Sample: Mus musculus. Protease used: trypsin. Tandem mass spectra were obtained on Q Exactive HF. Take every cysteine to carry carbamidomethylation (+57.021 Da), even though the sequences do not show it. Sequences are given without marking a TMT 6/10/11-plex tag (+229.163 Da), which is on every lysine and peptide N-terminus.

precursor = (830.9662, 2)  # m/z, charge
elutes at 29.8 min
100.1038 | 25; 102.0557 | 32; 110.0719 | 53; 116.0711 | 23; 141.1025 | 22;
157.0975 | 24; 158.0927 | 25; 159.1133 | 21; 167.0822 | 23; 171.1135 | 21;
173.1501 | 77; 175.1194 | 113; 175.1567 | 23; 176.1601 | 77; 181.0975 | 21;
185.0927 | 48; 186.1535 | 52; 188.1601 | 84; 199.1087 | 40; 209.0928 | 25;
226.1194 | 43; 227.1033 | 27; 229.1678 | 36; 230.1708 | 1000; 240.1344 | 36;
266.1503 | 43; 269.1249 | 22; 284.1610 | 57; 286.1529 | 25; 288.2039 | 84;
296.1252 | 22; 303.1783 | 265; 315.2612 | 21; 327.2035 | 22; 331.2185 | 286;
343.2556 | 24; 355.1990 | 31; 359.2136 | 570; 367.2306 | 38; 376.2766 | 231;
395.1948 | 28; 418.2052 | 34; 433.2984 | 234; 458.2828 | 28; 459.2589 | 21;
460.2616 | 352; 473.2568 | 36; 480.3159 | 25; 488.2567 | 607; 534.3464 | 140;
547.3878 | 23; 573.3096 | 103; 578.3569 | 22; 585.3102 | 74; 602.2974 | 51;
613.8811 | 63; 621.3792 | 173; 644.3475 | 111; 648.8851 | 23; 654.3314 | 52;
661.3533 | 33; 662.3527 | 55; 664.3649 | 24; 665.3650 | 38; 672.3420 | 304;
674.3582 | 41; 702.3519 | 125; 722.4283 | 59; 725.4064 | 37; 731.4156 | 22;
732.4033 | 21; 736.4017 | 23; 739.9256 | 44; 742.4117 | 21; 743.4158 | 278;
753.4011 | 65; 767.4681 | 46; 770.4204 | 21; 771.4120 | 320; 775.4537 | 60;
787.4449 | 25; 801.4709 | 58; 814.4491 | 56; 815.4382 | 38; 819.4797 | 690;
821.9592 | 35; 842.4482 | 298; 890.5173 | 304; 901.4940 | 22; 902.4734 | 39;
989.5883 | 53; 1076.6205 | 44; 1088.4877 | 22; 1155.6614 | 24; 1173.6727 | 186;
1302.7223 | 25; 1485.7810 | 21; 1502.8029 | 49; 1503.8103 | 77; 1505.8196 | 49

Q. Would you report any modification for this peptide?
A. No, nothing to report.

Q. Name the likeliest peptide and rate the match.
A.
1. EEPSVAPTSTGK, probability 0.99

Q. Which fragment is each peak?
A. 230.1708 [cleaved tag]; 819.4797 [y6]; 488.2567 [b2]; 359.2136 [b1]; 460.2616 [a2]; 771.4120 [b5]; 672.3420 [b4]; 890.5173 [y7]; 842.4482 [b6]; 331.2185 [a1]; 743.4158 [a5]; 433.2984 [y2]; 376.2766 [y1]; 1173.6727 [y10]; 621.3792 [y4]; 534.3464 [y3]; 644.3475 [a4]; 585.3102 [b3]; 753.4011 [b5-H2O]; 722.4283 [y5]; 801.4709 [y6-H2O]; 284.1610 [int PSV]; 814.4491 [a6]; 989.5883 [y8]; 654.3314 [b4-H2O]; 185.0927 [int PS]; 1076.6205 [y9]; 266.1503 [int PSV-H2O]; 199.1087 [int PT]; 821.9592 [prec-H2O(2+)]; 102.0557 [imm(E)]; 355.1990 [int PSVA]; 227.1033 [int EP]; 1302.7223 [y11]; 209.0928 [int EP-H2O]; 157.0975 [int PS-CO]; 1155.6614 [y10-H2O]; 167.0822 [int PS-H2O]; 171.1135 [int VA]; 181.0975 [int PT-H2O]

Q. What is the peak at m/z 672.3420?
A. The ion b4 gives the peak at m/z 672.3420; it corresponds to the first 4 residues (EEPS), charge 1+.

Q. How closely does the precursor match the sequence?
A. Calculated m/z: 830.9615; error: +5.6 ppm.

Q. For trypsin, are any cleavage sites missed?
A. Zero.

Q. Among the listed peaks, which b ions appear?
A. b1, b2, b3, b4, b5 and b6.